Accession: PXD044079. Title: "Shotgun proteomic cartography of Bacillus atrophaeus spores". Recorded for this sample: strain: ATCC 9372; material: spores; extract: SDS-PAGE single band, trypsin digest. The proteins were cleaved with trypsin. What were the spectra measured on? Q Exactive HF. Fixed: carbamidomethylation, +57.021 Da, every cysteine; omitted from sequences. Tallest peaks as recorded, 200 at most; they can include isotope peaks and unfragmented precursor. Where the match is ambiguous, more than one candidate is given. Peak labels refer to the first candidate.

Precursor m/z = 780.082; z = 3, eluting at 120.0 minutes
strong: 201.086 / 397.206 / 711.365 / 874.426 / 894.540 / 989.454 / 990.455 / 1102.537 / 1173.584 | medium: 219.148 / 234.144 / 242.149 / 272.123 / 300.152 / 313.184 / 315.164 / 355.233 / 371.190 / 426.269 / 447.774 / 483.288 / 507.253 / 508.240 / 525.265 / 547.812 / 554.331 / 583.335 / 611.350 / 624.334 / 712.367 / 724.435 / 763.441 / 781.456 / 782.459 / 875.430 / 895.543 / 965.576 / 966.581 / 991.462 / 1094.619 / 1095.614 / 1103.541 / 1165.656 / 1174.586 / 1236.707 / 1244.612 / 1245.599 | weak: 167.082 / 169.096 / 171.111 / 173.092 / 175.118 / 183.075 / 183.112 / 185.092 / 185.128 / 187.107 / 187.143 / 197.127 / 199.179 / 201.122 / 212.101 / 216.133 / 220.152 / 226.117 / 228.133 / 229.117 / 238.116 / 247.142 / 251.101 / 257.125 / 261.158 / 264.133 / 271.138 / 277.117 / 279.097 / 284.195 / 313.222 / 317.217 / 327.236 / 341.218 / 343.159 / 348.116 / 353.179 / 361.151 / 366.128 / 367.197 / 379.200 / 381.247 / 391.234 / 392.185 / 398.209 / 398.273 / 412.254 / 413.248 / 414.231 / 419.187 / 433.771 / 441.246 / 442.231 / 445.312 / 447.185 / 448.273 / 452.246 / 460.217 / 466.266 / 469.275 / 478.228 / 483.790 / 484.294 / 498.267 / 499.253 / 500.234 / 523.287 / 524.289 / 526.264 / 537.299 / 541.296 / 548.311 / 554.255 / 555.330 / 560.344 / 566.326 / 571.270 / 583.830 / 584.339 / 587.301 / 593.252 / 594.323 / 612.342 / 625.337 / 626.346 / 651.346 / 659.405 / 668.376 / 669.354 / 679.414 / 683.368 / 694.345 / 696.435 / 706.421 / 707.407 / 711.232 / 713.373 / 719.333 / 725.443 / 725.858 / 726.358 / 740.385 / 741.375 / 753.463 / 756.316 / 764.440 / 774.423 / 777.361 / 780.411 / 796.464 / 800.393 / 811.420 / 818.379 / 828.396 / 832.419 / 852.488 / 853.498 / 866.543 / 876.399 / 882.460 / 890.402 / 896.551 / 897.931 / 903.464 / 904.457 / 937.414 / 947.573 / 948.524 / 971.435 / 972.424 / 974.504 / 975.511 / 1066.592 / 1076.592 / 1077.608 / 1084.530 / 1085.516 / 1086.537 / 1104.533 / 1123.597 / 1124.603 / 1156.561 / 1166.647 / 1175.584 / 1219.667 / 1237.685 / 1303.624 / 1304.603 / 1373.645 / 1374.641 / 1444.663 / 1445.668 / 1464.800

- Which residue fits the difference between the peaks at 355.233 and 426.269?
  The spacing of 71.036 matches alanine (A), whose residue mass is 71.037.

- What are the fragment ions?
  234.144 = y2 +SK; 397.206 = y3 +Y; 525.265 = y4 +Q; 624.334 = y5 +V; 711.365 = y6 +S; 874.426 = y7 +Y; 989.454 = y8 +D; 1102.537 = y9 +L; 1173.584 = y10 +A; 1244.612 = y11 +A; 1373.645 = y12 +E; 171.111 = b2 +IG; 284.195 = b3 +I; 355.233 = b4 +A; 426.269 = b5 +A; 554.331 = b6 +Q; 611.350 = b7 +G; 724.435 = b8 +L; 894.540 = b10 +GI; 965.576 = b11 +A; 1094.619 = b12 +E; 1165.656 = b13 +A; 1464.800 = b16 +ALD; 216.133 = y2-H2O; 379.200 = y3-H2O; 507.253 = y4-H2O; 508.240 = y4-NH3; 694.345 = y6-NH3; 971.435 = y8-H2O; 972.424 = y8-NH3; 1084.530 = y9-H2O; 1085.516 = y9-NH3; 1156.561 = y10-NH3; 537.299 = b6-NH3; 594.323 = b7-NH3; 706.421 = b8-H2O; 707.407 = b8-NH3; 763.441 = b9-H2O; 947.573 = b11-H2O; 1219.667 = b14-NH3; 327.236 = a4; 398.273 = a5; 696.435 = a8; 866.543 = a10; 169.096 = int. SV-H2O; 173.092 = int. AE-CO; 183.075 = int. AE-H2O; 185.128 = int. IA; 187.107 = int. SV; 201.086 = int. AE; 201.122 = int. LD-CO; 228.133 = int. VQ; 229.117 = int. LD; 242.149 = int. GIA; 251.101 = int. YS; 257.125 = int. AQG; 271.138 = int. AAQ; 272.123 = int. AEA; 279.097 = int. DY; 300.152 = int. ALD; 313.184 = int. GIAA; 315.164 = int. SVQ; 341.218 = int. GLGI; 343.159 = int. AEAA; 348.116 = int. DYS-H2O; 366.128 = int. DYS; 371.190 = int. GIAE; 478.228 = int. YSVQ; 398.209 = y3 M+1; 526.264 = y4 M+1; 555.330 = b6 M+1; 625.337 = y5 M+1; 626.346 = y5 M+2; 712.367 = y6 M+1; 713.373 = y6 M+2; 725.443 = b8 M+1; 764.440 = b9-H2O M+1; 875.430 = y7 M+1; 895.543 = b10 M+1; 896.551 = b10 M+2; 966.581 = b11 M+1; 990.455 = y8 M+1; 991.462 = y8 M+2; 1095.614 = b12 M+1; 1103.541 = y9 M+1; 1174.586 = y10 M+1; 1175.584 = y10 M+2; 1374.641 = y12 M+1

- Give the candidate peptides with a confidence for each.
  IGIAAQGLGIAEAALDYSVQYSK (confidence 99%)

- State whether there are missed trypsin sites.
  The peptide contains none.

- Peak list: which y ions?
  y2, y3, y4, y5, y6, y7, y8, y9, y10, y11 and y12.

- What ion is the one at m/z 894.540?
  mz=894.540; ion=b10; description=the first 10 residues (IGIAAQGLGI), charge 1+

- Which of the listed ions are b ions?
  b2, b3, b4, b5, b6, b7, b8, b10, b11, b12, b13 and b16.